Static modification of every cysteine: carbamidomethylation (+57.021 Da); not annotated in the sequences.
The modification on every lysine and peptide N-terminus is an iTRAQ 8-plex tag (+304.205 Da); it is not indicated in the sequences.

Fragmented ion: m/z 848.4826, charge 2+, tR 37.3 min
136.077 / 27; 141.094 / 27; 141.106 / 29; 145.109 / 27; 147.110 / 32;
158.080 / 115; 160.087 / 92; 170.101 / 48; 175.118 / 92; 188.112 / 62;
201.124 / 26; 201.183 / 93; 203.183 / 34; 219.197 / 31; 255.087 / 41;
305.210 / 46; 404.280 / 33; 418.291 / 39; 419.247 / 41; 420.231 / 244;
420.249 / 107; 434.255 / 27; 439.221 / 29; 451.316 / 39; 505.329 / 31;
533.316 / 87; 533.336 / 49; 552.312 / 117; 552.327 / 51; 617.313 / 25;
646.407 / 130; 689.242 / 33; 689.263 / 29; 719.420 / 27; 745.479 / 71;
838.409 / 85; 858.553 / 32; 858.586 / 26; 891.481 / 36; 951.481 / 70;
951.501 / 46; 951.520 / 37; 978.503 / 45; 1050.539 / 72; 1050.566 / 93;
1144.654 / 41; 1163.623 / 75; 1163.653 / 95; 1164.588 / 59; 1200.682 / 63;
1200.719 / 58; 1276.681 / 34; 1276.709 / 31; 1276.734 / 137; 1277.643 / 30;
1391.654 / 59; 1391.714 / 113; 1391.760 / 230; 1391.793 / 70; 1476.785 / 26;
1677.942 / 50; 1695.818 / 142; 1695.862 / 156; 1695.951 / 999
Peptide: DIIVIGNDITYR
ID confidence: almost certain
Mods: only the fixed ones; Bonds covered: 7 of 11; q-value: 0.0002; Stretches of unproven order: G6-D8, I9-Y11
Identified fragments:
136.077 / 27 immonium Y; 141.094 / 27 n/a; 141.106 / 29 n/a; 145.109 / 27 n/a; 147.110 / 32 n/a;
158.080 / 115 n/a; 160.087 / 92 n/a; 170.101 / 48 n/a; 175.118 / 92 y1; 188.112 / 62 n/a;
201.124 / 26 n/a; 201.183 / 93 n/a; 203.183 / 34 n/a; 219.197 / 31 n/a; 255.087 / 41 n/a;
305.210 / 46 cleaved tag; 404.280 / 33 n/a; 418.291 / 39 n/a; 419.247 / 41 n/a; 420.231 / 244 n/a;
420.249 / 107 n/a; 434.255 / 27 n/a; 439.221 / 29 n/a; 451.316 / 39 n/a; 505.329 / 31 a2;
533.316 / 87 b2; 533.336 / 49 n/a; 552.312 / 117 y4; 552.327 / 51 n/a; 617.313 / 25 n/a;
646.407 / 130 b3; 689.242 / 33 n/a; 689.263 / 29 n/a; 719.420 / 27 n/a; 745.479 / 71 b4;
838.409 / 85 y7; 858.553 / 32 b5; 858.586 / 26 n/a; 891.481 / 36 n/a; 951.481 / 70 y8;
951.501 / 46 n/a; 951.520 / 37 n/a; 978.503 / 45 n/a; 1050.539 / 72 n/a; 1050.566 / 93 y9;
1144.654 / 41 b8; 1163.623 / 75 n/a; 1163.653 / 95 y10; 1164.588 / 59 n/a; 1200.682 / 63 n/a;
1200.719 / 58 n/a; 1276.681 / 34 n/a; 1276.709 / 31 n/a; 1276.734 / 137 y11; 1277.643 / 30 n/a;
1391.654 / 59 n/a; 1391.714 / 113 n/a; 1391.760 / 230 n/a; 1391.793 / 70 n/a; 1476.785 / 26 n/a;
1677.942 / 50 n/a; 1695.818 / 142 n/a; 1695.862 / 156 n/a; 1695.951 / 999 p

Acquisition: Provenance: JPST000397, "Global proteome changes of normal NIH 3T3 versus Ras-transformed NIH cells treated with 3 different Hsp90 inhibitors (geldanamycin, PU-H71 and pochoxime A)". Species: Mus musculus. Sample conditions: material: cultured fibroblast cells; time: 24 h treatment; medium: DMEM with 10% fetal bovine serum; mixed in run: normal NIH-3T3 and Ras-transformed NIH-3T3 cells treated with vehicle (DMSO), geldanamycin, PU-H71 or pochoxime A. enzyme=trypsin. Instrument: TripleTOF 5600.